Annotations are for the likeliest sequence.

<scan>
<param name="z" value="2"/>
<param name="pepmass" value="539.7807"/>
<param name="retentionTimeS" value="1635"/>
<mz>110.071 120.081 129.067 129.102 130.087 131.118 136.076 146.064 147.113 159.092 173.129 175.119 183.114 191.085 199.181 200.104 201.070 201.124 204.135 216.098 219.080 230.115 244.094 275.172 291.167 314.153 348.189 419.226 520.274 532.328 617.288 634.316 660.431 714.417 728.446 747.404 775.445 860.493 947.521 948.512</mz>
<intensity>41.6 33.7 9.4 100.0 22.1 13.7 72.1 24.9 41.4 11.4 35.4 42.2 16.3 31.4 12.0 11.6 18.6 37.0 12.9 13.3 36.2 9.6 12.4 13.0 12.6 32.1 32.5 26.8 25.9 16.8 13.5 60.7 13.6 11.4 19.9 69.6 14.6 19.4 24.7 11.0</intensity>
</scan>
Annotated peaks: 147.113 = y1 +K | 204.135 = y2 +G | 291.167 = y3 +S | 348.189 = y4 +G | 419.226 = y5 +A | 520.274 = y6 +T | 634.316 = y7 +N | 747.404 = y8 +L | 860.493 = y9 +I | 947.521 = y10 +S | 219.080 = b2 +MS | 129.102 = y1-H2O | 130.087 = y1-NH3 | 617.288 = y7-NH3 | 201.070 = b2-H2O | 314.153 = b3-H2O | 191.085 = a2 | 129.067 = internal AG | 173.129 = internal SI-CO | 183.114 = internal SI-H2O | 201.124 = internal SI | 216.098 = internal NT | 230.115 = internal TAG
Suggested sequence: MSILNTAGSGK, probability 99%
Molecular formula: C44H79N13O16S
Calculated mass: 1077.5488 Da
Mass error: -1.9 ppm
Explained intensity: 65%
Observed mass: 1077.547 Da
Residues the ladder does not order: none

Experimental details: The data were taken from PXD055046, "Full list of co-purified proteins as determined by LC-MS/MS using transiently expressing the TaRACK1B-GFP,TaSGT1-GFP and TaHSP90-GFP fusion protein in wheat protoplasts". Organism(s): Triticum aestivum. Enzyme used for proteolysis: trypsin. How were the ions fragmented? By HCD.